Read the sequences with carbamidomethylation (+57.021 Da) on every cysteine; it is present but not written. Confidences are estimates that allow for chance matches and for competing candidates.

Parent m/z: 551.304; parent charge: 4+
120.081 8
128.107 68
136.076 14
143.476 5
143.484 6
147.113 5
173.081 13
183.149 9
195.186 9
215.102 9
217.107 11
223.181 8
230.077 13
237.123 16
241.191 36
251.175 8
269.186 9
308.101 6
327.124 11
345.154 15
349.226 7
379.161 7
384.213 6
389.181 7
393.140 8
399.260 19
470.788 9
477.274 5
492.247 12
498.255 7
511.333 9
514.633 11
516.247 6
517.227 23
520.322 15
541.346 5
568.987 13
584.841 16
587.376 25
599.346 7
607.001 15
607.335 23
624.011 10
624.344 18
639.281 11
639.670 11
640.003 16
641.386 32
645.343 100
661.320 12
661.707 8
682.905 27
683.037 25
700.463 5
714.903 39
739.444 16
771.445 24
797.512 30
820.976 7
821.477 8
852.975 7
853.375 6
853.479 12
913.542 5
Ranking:
  [Acetyl]-ILDNYLM[Oxidation]LEVKDRPVIGR - likely
Marked peaks: a1 128.107 | imm(Y) 136.076 | DN internal 230.077 | a2 241.191 | b2-H2O 251.175 | b2 269.186 | y6 2+ 349.226 | b3 384.213 | DNY internal 393.140 | y8 2+ 470.788 | b4 498.255 | y13 3+ 514.633 | y9 2+ 520.322 | y5 541.346 | y14 3+ 568.987 | y10 2+ 584.841 | y15 3+ 607.001 | y15 3+ isotope 607.335 | y11 2+ 641.386 | y16 3+ 645.343 | b5 661.320 | y12-CH4SO 2+ 682.905 | y17 3+ 683.037 | y12 2+ 714.903 | y13-CH4SO 2+ 739.444 | y13 2+ 771.445 | y14-CH4SO 2+ 820.976 | y14-CH4SO 2+ isotope 821.477 | y14 2+ 852.975 | y14 2+ isotope 853.479

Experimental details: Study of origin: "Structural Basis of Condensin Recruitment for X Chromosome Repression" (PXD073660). Species of origin: Caenorhabditis elegans. Sample conditions: treatment: BS3 cross-linking; dose: 0.5 mM BS3; extract: in-gel trypsin digest of cross-linked bands. Proteins were cut into peptides with trypsin. The experiment used Orbitrap Ascend as its mass spectrometer.